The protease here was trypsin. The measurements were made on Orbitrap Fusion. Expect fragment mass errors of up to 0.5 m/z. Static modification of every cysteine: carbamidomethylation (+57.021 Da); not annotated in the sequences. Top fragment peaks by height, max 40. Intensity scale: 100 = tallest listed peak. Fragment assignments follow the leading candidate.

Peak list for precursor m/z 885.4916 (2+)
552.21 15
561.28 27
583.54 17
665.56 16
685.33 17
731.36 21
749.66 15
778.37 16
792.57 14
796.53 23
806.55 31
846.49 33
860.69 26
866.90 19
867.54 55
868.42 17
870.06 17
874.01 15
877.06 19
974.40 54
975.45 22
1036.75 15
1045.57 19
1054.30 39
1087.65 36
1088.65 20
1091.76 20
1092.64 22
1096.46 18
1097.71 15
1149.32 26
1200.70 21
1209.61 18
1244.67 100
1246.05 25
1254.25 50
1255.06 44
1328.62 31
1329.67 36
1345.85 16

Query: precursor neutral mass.
Taking the proton mass 1.00728 off the m/z and then multiplying by 2 gives 1768.969 Da.

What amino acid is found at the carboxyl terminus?
Arginine (R)

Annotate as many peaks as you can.
552.21	b7-18
561.28	y5
731.36	y7
778.37	b9-18
796.53	b9
806.55	y16(2+)
846.49	y8
974.40	y9
975.45	y9 isotope
1087.65	y10
1088.65	y10 isotope
1096.46	b12
1200.70	y11
1209.61	b13
1328.62	y13

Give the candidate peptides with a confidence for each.
1. SAIGIGALLQDGLGDTIR (0.99)

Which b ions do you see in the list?
b9, b12 and b13.

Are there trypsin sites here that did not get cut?
The peptide contains none.

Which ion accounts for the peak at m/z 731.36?
Ion: y7. m/z: 731.36. Corresponds to the last 7 residues (GLGDTIR), charge 1+.

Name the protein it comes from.
4-hydroxy-3-methylbut-2-en-1-yl diphosphate synthase (ferredoxin), chloroplastic (KP509_17G077300, A0A8T2SWD7), residues 328 to 345.